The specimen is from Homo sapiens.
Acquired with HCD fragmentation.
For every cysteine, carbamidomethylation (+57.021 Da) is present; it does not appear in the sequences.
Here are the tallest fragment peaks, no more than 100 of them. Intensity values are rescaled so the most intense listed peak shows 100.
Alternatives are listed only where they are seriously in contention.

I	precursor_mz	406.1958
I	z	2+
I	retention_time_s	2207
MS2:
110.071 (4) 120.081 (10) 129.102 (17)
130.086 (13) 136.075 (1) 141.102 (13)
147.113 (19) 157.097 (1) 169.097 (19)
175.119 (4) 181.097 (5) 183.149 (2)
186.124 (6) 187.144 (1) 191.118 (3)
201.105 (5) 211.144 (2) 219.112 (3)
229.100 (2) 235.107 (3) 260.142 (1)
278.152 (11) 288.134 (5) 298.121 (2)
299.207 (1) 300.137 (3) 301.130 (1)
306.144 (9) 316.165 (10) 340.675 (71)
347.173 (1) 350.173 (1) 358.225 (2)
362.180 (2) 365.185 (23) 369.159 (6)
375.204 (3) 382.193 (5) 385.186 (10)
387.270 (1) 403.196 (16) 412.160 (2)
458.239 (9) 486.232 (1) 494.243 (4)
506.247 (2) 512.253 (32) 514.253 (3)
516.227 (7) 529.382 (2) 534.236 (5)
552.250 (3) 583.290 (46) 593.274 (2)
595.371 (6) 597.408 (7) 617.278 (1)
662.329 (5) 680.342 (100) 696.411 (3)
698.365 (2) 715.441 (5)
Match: MPAFSMK - very high, 99%
Mods: none
Elemental formula: C36H58N8O9S2
Monoisotopic mass: 810.3768 Da
Mass error: +0.3 ppm
Share of listed intensity explained: 81%
Organism: Homo sapiens
Order not fixed by the main ion series: none
Ion assignments:
imm. F 120.081
y(1)-H2O 129.102
y(1)-NH3 130.086
internal PA-CO 141.102
y(1) 147.113
internal PA 169.097
internal AF-CO 191.118
a(2) 201.105
internal AF 219.112
b(2) 229.100
internal FS 235.107
y(2)-H2O 260.142
y(2) 278.152
internal AFS-H2O 288.134
b(3) 300.137
internal AFS 306.144
internal PAF 316.165
y(6)++ 340.675
y(3)-H2O 347.173
y(3) 365.185
internal PAFS 403.196
y(4)-H2O 494.243
y(4) 512.253
b(5)-H2O 516.227
b(5) 534.236
y(5) 583.290
y(6)-H2O 662.329
y(6) 680.342